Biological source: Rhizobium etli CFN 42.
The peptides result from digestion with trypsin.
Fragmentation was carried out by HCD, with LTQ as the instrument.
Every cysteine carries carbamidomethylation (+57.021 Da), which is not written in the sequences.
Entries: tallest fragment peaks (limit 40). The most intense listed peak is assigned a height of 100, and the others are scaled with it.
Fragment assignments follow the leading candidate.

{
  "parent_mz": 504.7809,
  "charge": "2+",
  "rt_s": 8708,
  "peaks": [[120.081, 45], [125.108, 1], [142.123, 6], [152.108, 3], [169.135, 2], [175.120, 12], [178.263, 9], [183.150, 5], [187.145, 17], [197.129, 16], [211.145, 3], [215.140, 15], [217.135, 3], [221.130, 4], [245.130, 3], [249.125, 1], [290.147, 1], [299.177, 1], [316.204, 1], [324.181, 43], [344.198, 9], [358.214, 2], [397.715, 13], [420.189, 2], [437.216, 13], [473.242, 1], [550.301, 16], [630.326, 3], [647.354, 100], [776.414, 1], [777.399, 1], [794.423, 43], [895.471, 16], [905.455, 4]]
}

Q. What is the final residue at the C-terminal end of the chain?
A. Arginine [R].

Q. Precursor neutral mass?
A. 1007.547 Da, calculated as (m/z − 1.00728) × 2.

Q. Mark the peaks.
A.
ion	m/z
F immonium	120.081
y1	175.120
int. PI-CO	183.150
a2	187.145
b2-H2O	197.129
int. PI	211.145
b2	215.140
int. FP-CO	217.135
int. TF-CO	221.130
int. FP	245.130
int. TF	249.125
y2	290.147
y5²⁺	324.181
b3-H2O	344.198
int. FPI	358.214
y6²⁺	397.715
y3-NH3	420.189
y3	437.216
int. PIFD	473.242
y4	550.301
y5-NH3	630.326
y5	647.354
y6-H2O	776.414
y6-NH3	777.399
y6	794.423
y7	895.471

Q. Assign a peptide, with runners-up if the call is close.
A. {"LTFPIFDR": "high"}

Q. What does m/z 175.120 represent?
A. That's y1 at m/z 175.120, in other words the last residue (R), charge 1+.

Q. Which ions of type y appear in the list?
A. y1, y2, y3, y4, y5, y6 and y7.

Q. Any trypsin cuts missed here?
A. Missed sites: 0.